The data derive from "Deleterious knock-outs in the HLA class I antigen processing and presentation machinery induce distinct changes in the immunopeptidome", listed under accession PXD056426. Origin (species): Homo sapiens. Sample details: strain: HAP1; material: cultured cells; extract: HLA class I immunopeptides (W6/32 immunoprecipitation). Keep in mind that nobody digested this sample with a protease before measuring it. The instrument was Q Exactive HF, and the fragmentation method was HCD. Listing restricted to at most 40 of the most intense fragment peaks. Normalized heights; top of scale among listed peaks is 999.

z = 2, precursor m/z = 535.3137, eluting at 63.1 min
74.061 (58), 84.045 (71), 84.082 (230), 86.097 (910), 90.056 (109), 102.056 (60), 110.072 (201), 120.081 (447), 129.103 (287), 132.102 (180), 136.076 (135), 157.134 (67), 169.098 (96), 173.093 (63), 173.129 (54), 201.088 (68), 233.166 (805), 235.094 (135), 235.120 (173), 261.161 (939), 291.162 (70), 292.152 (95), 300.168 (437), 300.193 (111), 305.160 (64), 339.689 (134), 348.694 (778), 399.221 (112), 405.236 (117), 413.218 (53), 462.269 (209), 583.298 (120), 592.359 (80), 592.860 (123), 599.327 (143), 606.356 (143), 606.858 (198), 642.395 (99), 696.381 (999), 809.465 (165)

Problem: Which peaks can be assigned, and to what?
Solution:
  132.102 y1 +L
  462.269 y4 +SSR
  599.327 y5 +H
  300.168 y5++
  696.381 y6 +P
  348.694 y6++
  809.465 y7 +L
  405.236 y7++
  261.161 b2 +FL
  291.162 y5-H2O++
  339.689 y6-H2O++
  233.166 a2
  235.120 PH internal
  86.097 imm L/I
  110.072 imm H
  120.081 imm F

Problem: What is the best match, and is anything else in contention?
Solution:
  FLLPHSSRL [0.99]